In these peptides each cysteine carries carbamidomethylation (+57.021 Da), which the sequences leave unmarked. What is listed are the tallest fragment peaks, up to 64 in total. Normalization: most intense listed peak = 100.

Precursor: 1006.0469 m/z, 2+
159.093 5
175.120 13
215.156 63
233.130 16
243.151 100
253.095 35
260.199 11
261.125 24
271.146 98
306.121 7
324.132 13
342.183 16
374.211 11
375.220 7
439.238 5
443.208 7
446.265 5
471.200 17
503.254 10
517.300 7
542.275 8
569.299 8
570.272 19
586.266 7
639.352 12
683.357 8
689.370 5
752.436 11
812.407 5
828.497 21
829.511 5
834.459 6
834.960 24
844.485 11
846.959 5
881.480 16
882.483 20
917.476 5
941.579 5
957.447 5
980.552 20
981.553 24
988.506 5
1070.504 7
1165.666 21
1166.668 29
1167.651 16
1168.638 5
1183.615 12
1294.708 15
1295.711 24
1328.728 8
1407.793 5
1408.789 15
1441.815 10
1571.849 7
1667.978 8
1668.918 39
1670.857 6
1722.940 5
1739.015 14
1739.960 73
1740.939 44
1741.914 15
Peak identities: none made
Assignment: no reliable match

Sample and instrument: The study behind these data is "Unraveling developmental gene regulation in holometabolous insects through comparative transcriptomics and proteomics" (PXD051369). Species: Bombyx mori. The sample: material: whole animal; time: egg, freshly laid (white); stage: egg. The protease here was trypsin. Precursors were fragmented using HCD; instrument: Orbitrap Exploris 480.